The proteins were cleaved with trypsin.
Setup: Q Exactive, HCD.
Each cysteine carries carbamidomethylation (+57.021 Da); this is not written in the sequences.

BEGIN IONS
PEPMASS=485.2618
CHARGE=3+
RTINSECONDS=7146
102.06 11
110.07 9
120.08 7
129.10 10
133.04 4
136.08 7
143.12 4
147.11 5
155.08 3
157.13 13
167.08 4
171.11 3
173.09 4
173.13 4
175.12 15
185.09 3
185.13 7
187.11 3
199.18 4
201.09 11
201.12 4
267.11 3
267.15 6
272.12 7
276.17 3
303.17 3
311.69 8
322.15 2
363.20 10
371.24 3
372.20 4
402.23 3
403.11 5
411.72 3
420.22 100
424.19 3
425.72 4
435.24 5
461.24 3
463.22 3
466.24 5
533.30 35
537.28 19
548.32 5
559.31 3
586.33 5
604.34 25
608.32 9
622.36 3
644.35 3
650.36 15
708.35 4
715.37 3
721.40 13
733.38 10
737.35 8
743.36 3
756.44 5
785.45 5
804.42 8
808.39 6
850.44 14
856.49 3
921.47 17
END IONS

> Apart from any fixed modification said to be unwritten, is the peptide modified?
No, none.

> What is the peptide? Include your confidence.
LSHQAIAEAIGSTR 99%

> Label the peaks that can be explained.
ion	m/z
Imm-E	102.06
Imm-H	110.07
int. IG-28	143.12
int. AI-28	157.13
int. IG	171.11
int. AE-28	173.09
a2	173.13
y1	175.12
int. AI	185.13
int. AE	201.09
b2	201.12
y5^2	267.15
int. AEA	272.12
y2	276.17
y3	363.20
y4	420.22
int. SHQA	424.19
b8^2	425.72
b9^2	461.24
b4	466.24
y5	533.30
b5	537.28
y6-18	586.33
y6	604.34
a6	622.36
b6	650.36
y7-18	715.37
b7	721.40
y7	733.38
y8	804.42
b8	850.44
b9	921.47

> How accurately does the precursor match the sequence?
Calculation gives m/z 485.2634, hence an error of -3.4 ppm.

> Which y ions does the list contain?
y1, y2, y3, y4, y5, y6, y7 and y8.